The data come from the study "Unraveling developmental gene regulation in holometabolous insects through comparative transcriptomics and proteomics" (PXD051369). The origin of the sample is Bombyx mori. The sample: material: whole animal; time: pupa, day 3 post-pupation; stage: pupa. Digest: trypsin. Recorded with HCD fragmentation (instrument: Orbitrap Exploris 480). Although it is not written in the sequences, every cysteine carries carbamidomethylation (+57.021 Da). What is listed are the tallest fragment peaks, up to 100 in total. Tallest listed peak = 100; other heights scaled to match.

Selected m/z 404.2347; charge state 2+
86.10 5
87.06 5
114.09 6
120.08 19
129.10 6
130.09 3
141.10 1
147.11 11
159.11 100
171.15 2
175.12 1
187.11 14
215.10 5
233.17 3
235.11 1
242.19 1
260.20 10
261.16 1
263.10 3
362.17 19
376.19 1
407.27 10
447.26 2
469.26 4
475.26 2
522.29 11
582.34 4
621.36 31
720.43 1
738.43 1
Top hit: SVVDFLK
P(correct): 0.99
Also possible: none
PTMs: none
Precursor mass error: +1.3 ppm
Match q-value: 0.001
Precursor neutral mass: 806.455 Da
Residues whose order the peaks leave open: none
Marked peaks:
86.10: imm(L/I)
120.08: imm(F)
129.10: y1-H2O
130.09: y1-NH3
147.11: y1
159.11: a2
187.11: b2
215.10: internal VD
233.17: internal FL-CO
235.11: internal DF-CO
242.19: y2-H2O
260.20: y2
261.16: internal FL
263.10: internal DF
362.17: internal VDF
376.19: internal DFL
407.27: y3
475.26: internal VDFL
522.29: y4
621.36: y5
720.43: y6